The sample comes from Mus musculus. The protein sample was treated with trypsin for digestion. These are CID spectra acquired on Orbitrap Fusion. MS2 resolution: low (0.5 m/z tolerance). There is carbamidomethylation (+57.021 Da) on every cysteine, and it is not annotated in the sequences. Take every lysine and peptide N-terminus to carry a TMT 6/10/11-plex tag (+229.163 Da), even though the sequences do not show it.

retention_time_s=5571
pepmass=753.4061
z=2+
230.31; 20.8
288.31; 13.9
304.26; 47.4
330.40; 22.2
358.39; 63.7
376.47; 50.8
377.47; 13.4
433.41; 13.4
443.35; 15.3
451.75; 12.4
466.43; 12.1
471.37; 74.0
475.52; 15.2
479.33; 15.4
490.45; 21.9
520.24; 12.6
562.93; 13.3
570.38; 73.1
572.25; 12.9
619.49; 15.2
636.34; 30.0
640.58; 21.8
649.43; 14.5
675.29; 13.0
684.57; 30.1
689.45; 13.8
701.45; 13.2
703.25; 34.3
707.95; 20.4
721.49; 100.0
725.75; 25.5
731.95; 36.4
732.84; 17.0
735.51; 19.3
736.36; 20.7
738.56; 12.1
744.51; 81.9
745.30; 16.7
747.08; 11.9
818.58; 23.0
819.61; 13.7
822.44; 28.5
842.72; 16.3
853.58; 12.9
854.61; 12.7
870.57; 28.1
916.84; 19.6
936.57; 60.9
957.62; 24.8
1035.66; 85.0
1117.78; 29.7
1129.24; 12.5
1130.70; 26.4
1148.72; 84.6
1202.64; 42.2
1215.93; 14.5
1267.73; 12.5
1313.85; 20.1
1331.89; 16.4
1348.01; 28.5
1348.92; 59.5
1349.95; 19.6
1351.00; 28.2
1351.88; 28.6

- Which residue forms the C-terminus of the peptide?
  Arginine, R.

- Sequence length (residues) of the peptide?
  The peptide is 10 residues long.

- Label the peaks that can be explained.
  288.31,y2 +LR
636.34,y5 +SCT
822.44,y6 +W
936.57,y7 +N
1035.66,y8 +V
1148.72,y9 +L
358.39,b1 +Q
471.37,b2 +L
570.38,b3 +V
684.57,b4 +N
870.57,b5 +W
957.62,b6 +S
1117.78,b7 +C
1331.89,b9 +TL
1130.70,y9-H2O
853.58,b5-NH3
1313.85,b9-H2O
330.40,a1
443.35,a2
744.51,prec-H2O++

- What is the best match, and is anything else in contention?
  #1 QLVNWSCTLR - 99%